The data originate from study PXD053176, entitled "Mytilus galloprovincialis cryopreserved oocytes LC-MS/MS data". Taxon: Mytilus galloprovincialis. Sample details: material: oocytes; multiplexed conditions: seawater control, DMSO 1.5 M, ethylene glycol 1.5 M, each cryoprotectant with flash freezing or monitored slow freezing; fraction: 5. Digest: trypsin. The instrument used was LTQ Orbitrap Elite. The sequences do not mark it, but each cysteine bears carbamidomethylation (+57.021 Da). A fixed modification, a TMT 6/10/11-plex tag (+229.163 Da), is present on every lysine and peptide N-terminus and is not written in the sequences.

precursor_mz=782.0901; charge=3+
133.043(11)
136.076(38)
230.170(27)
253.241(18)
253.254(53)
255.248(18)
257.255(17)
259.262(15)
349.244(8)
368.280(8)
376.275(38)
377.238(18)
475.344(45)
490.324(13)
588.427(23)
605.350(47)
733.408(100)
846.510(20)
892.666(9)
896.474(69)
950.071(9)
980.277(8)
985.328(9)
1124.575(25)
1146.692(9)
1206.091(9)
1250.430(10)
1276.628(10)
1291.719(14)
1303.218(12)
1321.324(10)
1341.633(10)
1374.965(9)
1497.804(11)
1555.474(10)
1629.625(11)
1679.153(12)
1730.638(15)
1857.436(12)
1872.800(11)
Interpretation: FLDQYLDCTLEELVK
ID confidence: 99%
Modified residues: only the fixed ones
Formula: C101[13C]8H172N20[15N]2O32S
Calculated monoisotopic mass: 2343.2438 Da
Mass error: +2.0 ppm
Share of listed intensity explained: 59%
Bonds covered: 10 of 14
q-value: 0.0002
Taxon: Mytilus galloprovincialis
Precursor neutral mass: 2343.248 Da
Order not shown by the fragments: L6-D7, C8-L10
Labelled peaks: 133.043 (imm C(cam)); 136.076 (imm Y); 230.170 (whole tag); 349.244 (a1); 376.275 (y1); 377.238 (b1); 475.344 (y2); 490.324 (b2); 588.427 (y3); 605.350 (b3); 733.408 (b4); 846.510 (y5); 896.474 (b5); 1124.575 (b7)